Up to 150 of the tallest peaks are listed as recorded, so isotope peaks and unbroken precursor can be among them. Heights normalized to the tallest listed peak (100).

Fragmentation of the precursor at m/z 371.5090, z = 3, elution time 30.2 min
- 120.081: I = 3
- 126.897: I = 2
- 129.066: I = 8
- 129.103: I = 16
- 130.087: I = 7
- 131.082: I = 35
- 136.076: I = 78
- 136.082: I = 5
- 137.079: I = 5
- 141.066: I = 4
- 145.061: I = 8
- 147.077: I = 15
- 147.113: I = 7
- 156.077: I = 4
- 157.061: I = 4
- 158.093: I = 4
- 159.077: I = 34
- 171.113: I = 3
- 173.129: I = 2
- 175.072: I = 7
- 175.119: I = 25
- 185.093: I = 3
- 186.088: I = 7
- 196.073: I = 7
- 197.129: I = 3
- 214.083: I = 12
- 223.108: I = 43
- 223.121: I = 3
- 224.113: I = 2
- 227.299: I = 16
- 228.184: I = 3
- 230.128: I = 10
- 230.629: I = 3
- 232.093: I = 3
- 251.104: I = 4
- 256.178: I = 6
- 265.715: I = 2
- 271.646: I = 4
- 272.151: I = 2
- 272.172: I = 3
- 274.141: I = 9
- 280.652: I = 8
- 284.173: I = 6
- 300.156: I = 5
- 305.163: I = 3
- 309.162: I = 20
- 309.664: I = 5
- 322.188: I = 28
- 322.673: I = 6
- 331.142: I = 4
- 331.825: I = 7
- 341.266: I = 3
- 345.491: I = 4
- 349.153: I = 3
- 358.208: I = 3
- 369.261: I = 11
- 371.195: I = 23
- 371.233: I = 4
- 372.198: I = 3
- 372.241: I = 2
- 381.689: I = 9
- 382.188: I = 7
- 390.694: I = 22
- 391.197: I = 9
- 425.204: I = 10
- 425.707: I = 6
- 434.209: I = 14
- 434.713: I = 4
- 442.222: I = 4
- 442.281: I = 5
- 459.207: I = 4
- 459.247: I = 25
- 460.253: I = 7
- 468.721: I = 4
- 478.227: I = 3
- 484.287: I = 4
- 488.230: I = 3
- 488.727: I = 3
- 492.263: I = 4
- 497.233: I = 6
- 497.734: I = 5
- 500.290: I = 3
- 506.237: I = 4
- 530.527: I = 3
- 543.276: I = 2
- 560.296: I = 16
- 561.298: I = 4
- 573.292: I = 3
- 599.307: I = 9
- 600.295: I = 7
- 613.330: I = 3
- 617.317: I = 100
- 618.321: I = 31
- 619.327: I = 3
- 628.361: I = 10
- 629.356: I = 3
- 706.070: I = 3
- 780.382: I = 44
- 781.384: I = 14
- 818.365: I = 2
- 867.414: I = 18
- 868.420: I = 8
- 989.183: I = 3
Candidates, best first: {"TGSSYGTHFR": "secure"}
Chemical formula: C48H69N15O16
Error: +0.4 ppm
Explained intensity: 75%
Cleavage: one end was not made by the enzyme
Residues whose order the peaks leave open: none
Fragment annotation:
175.119 → y1
322.188 → y2
459.247 → y3
230.128 → y3++
560.296 → y4
280.652 → y4++
617.317 → y5
309.162 → y5++
780.382 → y6
390.694 → y6++
867.414 → y7
434.209 → y7++
506.237 → y9++
159.077 → b2
158.093 → y1-NH3
305.163 → y2-NH3
442.222 → y3-NH3
271.646 → y4-H2O++
599.307 → y5-H2O
600.295 → y5-NH3
300.156 → y5-H2O++
381.689 → y6-H2O++
425.204 → y7-H2O++
468.721 → y8-H2O++
497.233 → y9-H2O++
141.066 → b2-H2O
131.082 → a2
145.061 → int(GS)
147.077 → int(SS-CO)
157.061 → int(SS-H2O)
175.072 → int(SS)
214.083 → int(GSS-H2O)
223.108 → int(SY-CO)
232.093 → int(GSS)
251.104 → int(SY)
120.081 → immonium F
136.076 → immonium Y
137.079 → immonium Y iso1
224.113 → int(SY-CO) iso1
230.629 → y3++ iso1
272.151 → y4-H2O++ iso1
309.664 → y5++ iso1
382.188 → y6-H2O++ iso1
391.197 → y6++ iso1
425.707 → y7-H2O++ iso1
434.713 → y7++ iso1
460.253 → y3 iso1
497.734 → y9-H2O++ iso1
561.298 → y4 iso1
618.321 → y5 iso1
619.327 → y5 iso2
781.384 → y6 iso1
868.420 → y7 iso1

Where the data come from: The specimen is from Arabidopsis thaliana. Proteins were proteolysed with trypsin. Which instrument and fragmentation? Orbitrap Exploris 480 and HCD.